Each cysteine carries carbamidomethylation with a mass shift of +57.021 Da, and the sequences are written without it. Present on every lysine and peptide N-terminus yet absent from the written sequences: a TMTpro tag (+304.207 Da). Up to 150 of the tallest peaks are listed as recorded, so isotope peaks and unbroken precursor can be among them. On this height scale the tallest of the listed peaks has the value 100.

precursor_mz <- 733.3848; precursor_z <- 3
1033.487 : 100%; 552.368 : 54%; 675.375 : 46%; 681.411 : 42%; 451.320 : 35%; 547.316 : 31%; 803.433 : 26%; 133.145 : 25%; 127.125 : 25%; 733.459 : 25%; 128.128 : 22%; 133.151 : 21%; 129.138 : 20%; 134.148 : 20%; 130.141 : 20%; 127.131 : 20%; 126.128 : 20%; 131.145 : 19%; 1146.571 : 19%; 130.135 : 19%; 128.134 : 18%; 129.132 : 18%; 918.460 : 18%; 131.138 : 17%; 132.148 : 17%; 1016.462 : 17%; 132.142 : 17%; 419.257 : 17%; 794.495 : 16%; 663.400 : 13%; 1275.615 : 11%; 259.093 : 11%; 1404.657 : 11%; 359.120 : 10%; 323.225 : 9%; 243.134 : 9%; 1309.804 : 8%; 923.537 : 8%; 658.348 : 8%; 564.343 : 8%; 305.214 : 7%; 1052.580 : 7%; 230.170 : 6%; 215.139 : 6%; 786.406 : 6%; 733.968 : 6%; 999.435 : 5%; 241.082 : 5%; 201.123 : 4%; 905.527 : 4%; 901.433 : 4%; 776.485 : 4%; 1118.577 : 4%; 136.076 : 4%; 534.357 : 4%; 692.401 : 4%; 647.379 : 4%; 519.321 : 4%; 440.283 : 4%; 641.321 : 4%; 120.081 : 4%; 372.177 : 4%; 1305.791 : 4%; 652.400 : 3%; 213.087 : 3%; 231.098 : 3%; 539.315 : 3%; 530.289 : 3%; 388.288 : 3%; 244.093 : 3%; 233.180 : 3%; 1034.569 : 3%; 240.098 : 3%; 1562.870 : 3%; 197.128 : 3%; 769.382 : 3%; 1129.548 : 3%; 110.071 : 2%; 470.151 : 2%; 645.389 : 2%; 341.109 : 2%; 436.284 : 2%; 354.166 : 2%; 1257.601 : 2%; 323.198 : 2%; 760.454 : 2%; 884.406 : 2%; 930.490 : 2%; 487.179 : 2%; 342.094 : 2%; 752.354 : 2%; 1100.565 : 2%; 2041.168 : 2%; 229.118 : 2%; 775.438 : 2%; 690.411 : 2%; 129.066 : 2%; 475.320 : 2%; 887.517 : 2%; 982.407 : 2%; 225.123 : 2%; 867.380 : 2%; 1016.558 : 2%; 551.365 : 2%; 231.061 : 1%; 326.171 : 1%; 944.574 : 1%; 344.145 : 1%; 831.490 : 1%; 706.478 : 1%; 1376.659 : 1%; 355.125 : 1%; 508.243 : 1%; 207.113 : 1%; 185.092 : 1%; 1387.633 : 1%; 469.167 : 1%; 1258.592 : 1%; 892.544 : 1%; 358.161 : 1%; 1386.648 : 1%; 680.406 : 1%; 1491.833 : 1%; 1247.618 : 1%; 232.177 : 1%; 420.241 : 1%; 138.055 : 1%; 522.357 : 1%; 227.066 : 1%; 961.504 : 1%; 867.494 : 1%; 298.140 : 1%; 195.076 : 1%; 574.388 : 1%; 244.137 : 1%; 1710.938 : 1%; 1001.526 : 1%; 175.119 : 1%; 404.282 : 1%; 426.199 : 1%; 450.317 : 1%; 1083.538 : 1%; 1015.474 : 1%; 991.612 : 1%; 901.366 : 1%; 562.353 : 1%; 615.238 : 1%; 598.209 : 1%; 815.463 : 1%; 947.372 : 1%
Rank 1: NQQQDDIEELETK
Estimated probability: 0.99
Other possibilities: none in contention
PTMs: only the fixed ones | Calculated monoisotopic mass: 2197.1360 Da | Mass error: -1.5 ppm | Explained intensity: 83% | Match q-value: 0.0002 | Neutral mass: 2197.133 Da
Marked peaks:
126.13,reporter
127.13,reporter
127.13,reporter
128.13,reporter
128.13,reporter
129.13,reporter
129.14,reporter
130.14,reporter
130.14,reporter
131.14,reporter
131.15,reporter
132.14,reporter
132.15,reporter
133.15,reporter
133.15,reporter
134.15,reporter
201.12,int. DI-CO
213.09,int. ET-H2O
215.14,int. IE-CO
225.12,int. IE-H2O
229.12,int. DI
231.06,int. DD
231.10,int. ET
241.08,int. EE-H2O
243.13,int. IE
244.09,int. QD
244.14,int. IE 13C
259.09,int. EE
305.21,cleaved tag
344.15,int. DDI
354.17,int. IEE-H2O
358.16,int. DIE
359.12,int. QDD
372.18,int. IEE
419.26,b1
451.32,y1
487.18,int. QQDD
519.32,a2
530.29,b2-NH3
534.36,y2-H2O
547.32,b2
552.37,y2
647.38,a3
658.35,b3-NH3
663.40,y3-H2O
675.38,b3
681.41,y3
775.44,a4
776.49,y4-H2O
786.41,b4-NH3
794.50,y4
803.43,b4
901.43,b5-NH3
905.53,y5-H2O
918.46,b5
923.54,y5
1015.47,b6-H2O
1016.46,b6-NH3
1033.49,b6
1034.57,y6-H2O
1052.58,y6
1118.58,a7
1129.55,b7-NH3
1146.57,b7
1247.62,a8
1257.60,b8-H2O
1275.62,b8
1376.66,a9
1386.65,b9-H2O
1387.63,b9-NH3
1404.66,b9

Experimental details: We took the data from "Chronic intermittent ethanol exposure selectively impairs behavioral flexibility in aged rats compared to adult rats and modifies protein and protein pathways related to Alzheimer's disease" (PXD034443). Species of origin: Rattus norvegicus. Recorded for this sample: material: hippocampus; time: young adult (8 weeks old at start); tmt mix: ethanol gavage and water gavage rats; fraction: 6. Protease: trypsin. Data were collected on Q Exactive HF.